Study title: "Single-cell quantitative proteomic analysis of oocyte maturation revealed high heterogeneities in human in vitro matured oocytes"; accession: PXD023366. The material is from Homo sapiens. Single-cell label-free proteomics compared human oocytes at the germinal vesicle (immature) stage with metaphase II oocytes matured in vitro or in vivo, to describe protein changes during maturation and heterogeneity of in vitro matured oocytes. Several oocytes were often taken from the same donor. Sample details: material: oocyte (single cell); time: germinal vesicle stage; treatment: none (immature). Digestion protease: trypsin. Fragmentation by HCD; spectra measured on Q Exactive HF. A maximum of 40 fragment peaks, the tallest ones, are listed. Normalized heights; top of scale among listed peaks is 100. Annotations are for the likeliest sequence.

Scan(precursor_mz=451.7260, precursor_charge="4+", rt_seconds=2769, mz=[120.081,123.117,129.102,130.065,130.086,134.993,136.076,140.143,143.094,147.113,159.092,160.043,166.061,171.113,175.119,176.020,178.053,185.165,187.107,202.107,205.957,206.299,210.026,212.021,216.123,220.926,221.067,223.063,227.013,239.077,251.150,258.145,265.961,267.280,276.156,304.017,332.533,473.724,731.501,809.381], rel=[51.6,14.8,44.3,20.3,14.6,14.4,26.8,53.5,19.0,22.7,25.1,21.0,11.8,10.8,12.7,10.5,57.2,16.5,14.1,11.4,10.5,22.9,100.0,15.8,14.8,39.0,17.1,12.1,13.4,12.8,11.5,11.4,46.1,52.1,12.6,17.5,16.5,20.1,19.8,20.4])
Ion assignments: {"147.113": "y1", "276.156": "y2", "809.381": "y6", "473.724": "y7++", "129.102": "y1-H2O", "130.086": "y1-NH3", "258.145": "y2-H2O", "120.081": "imm. F", "159.092": "imm. W"}
What it could be:
- KC(cam)IEDVIHFAWEEK - highly likely
Elemental formula: C82H122N20O24S | Calculated mass: 1802.8662 Da | Error: +4.8 ppm | Share of listed intensity explained: 23% | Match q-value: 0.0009 | Source protein: Alanine aminotransferase 2 (GPT2, Q8TD30) | Protein positions: 280-293 | Precursor neutral mass: 1802.875 Da | Residues whose order the peaks leave open: K1-I7, F9-E12